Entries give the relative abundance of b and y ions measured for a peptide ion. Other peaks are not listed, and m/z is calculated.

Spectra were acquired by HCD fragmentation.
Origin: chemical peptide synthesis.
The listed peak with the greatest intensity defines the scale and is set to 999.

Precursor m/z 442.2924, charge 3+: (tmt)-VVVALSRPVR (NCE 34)
175.119 ... 799 (y1)
186.124 ... 50 (y3++)
264.174 ... 40 (y4++)
274.187 ... 50 (y2)
307.690 ... 70 (y5++)
329.239 ... 310 (b1)
364.232 ... 40 (y6++)
371.240 ... 669 (y3)
399.751 ... 80 (y7++)
428.307 ... 889 (b2)
449.285 ... 150 (y8++)
477.819 ... 310 (b7++)
498.819 ... 519 (y9++)
526.345 ... 100 (b8++)
527.375 ... 829 (b3)
575.879 ... 549 (b9++)
598.413 ... 999 (b4)
614.373 ... 60 (y5)
711.497 ... 120 (b5)
727.457 ... 50 (y6)
798.494 ... 90 (y7)
897.563 ... 30 (y8)
996.631 ... 40 (y9)

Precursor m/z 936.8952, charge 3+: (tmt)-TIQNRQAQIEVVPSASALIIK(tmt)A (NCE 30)
331.218 ... 20 (b1)
421.756 ... 10 (b5++)
444.302 ... 10 (b2)
447.313 ... 130 (y2)
560.397 ... 170 (y3)
585.333 ... 60 (b8++)
600.382 ... 90 (y10++)
641.875 ... 60 (b9++)
649.916 ... 30 (y11++)
673.481 ... 120 (y4)
706.396 ... 390 (b10++)
755.931 ... 629 (b11++)
786.565 ... 80 (y5)
805.465 ... 999 (b12++)
853.991 ... 10 (b13++)
857.602 ... 40 (y6)
897.507 ... 40 (b14++)
933.026 ... 40 (b15++)
944.634 ... 80 (y7)
976.542 ... 50 (b16++)
1012.060 ... 60 (b17++)
1015.671 ... 20 (y8)
1068.602 ... 70 (b18++)
1102.703 ... 30 (y9)
1125.144 ... 30 (b19++)
1183.192 ... 10 (y20++)
1199.756 ... 410 (y10)
1239.734 ... 10 (y21++)
1298.824 ... 40 (y11)
1397.893 ... 10 (y12)
1411.786 ... 20 (b10)
1510.854 ... 20 (b11)
1609.922 ... 70 (b12)

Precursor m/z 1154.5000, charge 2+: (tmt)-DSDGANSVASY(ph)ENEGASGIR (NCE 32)
175.119 ... 250 (y1)
288.203 ... 40 (y2)
345.197 ... 410 (b1)
432.257 ... 100 (y4)
503.294 ... 50 (y5)
547.256 ... 999 (b3)
560.315 ... 290 (y6)
604.278 ... 110 (b4)
675.315 ... 160 (b5)
689.358 ... 70 (y7)
789.358 ... 210 (b6)
803.401 ... 170 (y8)
876.390 ... 180 (b7)
932.443 ... 60 (y9)
975.458 ... 250 (b8)
1046.495 ... 220 (b9)
1133.527 ... 100 (b10)
1175.473 ... 40 (y10)
1262.505 ... 120 (y11)
1333.542 ... 190 (y12)
1376.557 ... 30 (b11)
1432.610 ... 50 (y13)
1505.599 ... 60 (b12)
1519.642 ... 70 (y14)
1633.685 ... 40 (y15)
1748.685 ... 30 (b14)
1761.744 ... 170 (y17)
1876.771 ... 30 (y18)
1963.803 ... 30 (y19)

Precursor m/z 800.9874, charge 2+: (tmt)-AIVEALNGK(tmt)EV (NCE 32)
301.207 ... 879 (b1)
414.291 ... 889 (b2)
513.360 ... 779 (b3)
642.402 ... 709 (b4)
661.408 ... 320 (y4)
677.927 ... 519 (b9++)
713.440 ... 549 (b5)
742.448 ... 999 (b10++)
775.451 ... 579 (y5)
826.524 ... 370 (b6)
888.535 ... 320 (y6)
940.567 ... 120 (b7)
959.572 ... 500 (y7)
1088.615 ... 500 (y8)
1187.683 ... 539 (y9)
1300.767 ... 380 (y10)

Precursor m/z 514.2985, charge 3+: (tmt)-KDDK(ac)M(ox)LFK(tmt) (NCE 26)
262.176 ... 10 (y2++)
318.718 ... 30 (y3++)
376.276 ... 500 (y1)
379.716 ... 410 (b4++)
392.235 ... 150 (y4++)
453.234 ... 749 (b5++)
473.292 ... 60 (b2)
477.288 ... 80 (y5++)
509.776 ... 240 (b6++)
523.344 ... 999 (y2)
583.310 ... 30 (b7++)
588.319 ... 110 (b3)
636.428 ... 460 (y3)
758.425 ... 200 (b4)
783.464 ... 110 (y4)
905.460 ... 60 (b5)

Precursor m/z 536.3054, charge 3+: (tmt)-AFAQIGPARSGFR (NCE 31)
175.119 ... 779 (y1)
301.207 ... 290 (b1)
311.675 ... 30 (y5++)
322.187 ... 30 (y2)
379.209 ... 100 (y3)
395.720 ... 100 (y7++)
424.230 ... 180 (y8++)
448.276 ... 599 (b2)
466.241 ... 290 (y4)
480.772 ... 100 (y9++)
519.313 ... 999 (b3)
544.802 ... 70 (y10++)

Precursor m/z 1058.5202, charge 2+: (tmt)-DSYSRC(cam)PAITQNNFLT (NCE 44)
120.066 ... 20 (y1)
345.197 ... 999 (b1)
432.229 ... 270 (b2)
583.777 ... 250 (b8++)
595.292 ... 280 (b3)
640.319 ... 110 (b9++)
682.325 ... 230 (b4)
690.843 ... 70 (b10++)
754.872 ... 60 (b11++)
811.893 ... 90 (b12++)
838.426 ... 120 (b5)
868.915 ... 60 (b13++)
1166.546 ... 30 (b8)
1279.630 ... 30 (b9)

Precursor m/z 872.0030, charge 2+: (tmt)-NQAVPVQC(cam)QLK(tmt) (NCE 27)
344.213 ... 120 (b1)
376.276 ... 210 (y1)
472.272 ... 160 (b2)
489.360 ... 70 (y2)
543.309 ... 430 (b3)
551.318 ... 30 (y7++)
600.852 ... 10 (y8++)
617.418 ... 50 (y3)
642.377 ... 999 (b4)
739.430 ... 10 (b5)
777.449 ... 80 (y4)
838.498 ... 70 (b6)
905.508 ... 80 (y5)
966.557 ... 30 (b7)
1004.576 ... 10 (y6)
1101.629 ... 619 (y7)
1200.697 ... 50 (y8)
1254.646 ... 20 (b9)
1271.734 ... 40 (y9)
1367.730 ... 20 (b10)
1399.793 ... 10 (y10)